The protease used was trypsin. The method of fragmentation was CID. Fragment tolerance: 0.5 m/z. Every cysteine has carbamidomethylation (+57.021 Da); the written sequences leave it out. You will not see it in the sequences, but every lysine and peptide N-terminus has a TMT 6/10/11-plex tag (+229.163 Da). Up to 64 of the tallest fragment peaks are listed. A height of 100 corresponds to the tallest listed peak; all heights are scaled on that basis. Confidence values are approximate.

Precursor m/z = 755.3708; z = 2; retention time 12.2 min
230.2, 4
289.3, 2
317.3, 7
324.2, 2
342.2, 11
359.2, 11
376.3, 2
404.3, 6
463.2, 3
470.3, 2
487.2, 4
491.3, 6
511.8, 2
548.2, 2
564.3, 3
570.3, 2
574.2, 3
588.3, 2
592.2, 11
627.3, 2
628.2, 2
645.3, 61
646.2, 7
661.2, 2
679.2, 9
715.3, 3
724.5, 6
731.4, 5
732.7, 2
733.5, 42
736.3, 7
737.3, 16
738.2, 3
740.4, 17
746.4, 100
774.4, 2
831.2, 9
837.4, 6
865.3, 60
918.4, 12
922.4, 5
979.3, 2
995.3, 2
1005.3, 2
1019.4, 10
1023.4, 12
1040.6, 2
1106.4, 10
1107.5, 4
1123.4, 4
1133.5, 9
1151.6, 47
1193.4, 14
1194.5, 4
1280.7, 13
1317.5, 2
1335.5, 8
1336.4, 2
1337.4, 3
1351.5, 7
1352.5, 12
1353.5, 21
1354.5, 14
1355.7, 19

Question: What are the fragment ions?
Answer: 359.2 = y(3), 487.2 = y(4), 588.3 = y(5), 645.3 = y(6), 774.4 = y(7), 831.2 = y(8), 918.4 = y(9), 1019.4 = y(10), 1106.4 = y(11), 1193.4 = y(12), 317.3 = b(1), 404.3 = b(2), 491.3 = b(3), 592.2 = b(4), 679.2 = b(5), 736.3 = b(6), 865.3 = b(7), 922.4 = b(8), 1023.4 = b(9), 1151.6 = b(10), 1335.5 = b(12), 570.3 = y(5)-H2O, 627.3 = y(6)-H2O, 628.2 = y(6)-NH3, 574.2 = b(4)-H2O, 661.2 = b(5)-H2O, 1005.3 = b(9)-H2O, 1133.5 = b(10)-H2O, 1317.5 = b(12)-H2O, 463.2 = a(3), 564.3 = a(4), 837.4 = a(7), 746.4 = precursor-H2O++, 646.2 = y(6) isotope, 1107.5 = y(11) isotope, 1194.5 = y(12) isotope, 1336.4 = b(12) isotope

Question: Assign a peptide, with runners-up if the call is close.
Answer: SSSTSGEGTQPSR [99%]

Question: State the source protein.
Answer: Ubiquilin-2 (Ubqln2, Q9QZM0), residues 308 to 320.

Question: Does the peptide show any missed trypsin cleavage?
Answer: Missed sites: 0.

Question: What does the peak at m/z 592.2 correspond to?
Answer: It is b(4) at m/z 592.2: the first 4 residues (SSST), charge 1+.

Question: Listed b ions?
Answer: b1, b2, b3, b4, b5, b6, b7, b8, b9, b10 and b12.